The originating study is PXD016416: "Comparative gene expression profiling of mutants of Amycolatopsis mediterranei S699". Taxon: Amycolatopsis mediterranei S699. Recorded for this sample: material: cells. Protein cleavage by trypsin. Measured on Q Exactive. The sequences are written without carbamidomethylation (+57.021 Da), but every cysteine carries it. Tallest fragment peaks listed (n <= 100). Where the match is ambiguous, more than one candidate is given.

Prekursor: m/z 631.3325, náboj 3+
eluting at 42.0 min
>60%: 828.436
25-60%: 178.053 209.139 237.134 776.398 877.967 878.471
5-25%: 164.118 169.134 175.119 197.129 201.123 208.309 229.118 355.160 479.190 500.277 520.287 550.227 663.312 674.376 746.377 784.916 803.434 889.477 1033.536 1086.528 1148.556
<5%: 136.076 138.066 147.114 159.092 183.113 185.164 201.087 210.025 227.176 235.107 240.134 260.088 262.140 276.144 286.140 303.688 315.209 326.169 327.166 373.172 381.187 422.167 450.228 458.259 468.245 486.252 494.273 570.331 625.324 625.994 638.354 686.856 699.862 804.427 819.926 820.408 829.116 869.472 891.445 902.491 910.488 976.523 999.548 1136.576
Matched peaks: 828.436 = y15 2+ | 209.139 = a2 | 237.134 = b2 | 878.471 = y16 2+ isotope | 776.398 = y14-NH3 2+ | 877.967 = y16 2+ | 784.916 = y14 2+ | 520.287 = y4 | 175.119 = y1 | 1086.528 = y9 | 746.377 = y6 | 699.862 = y12 2+ | 819.926 = y15-NH3 2+ | 381.187 = b4 | 494.273 = b5 | 686.856 = b13 2+ | 625.324 = precursor-H2O 3+ | 159.092 = W immonium
Match: HVSGIGVRPGWPEFPTR, fairly confident
Mods: none | Calculated mass: 1890.9853 Da | Mass error: -5.1 ppm | Explained intensity: 53% | Bonds covered: 9 of 16 | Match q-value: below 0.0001 | Residues whose order the peaks leave open: G6-R8, P9-W11, P12-E13, F14-T16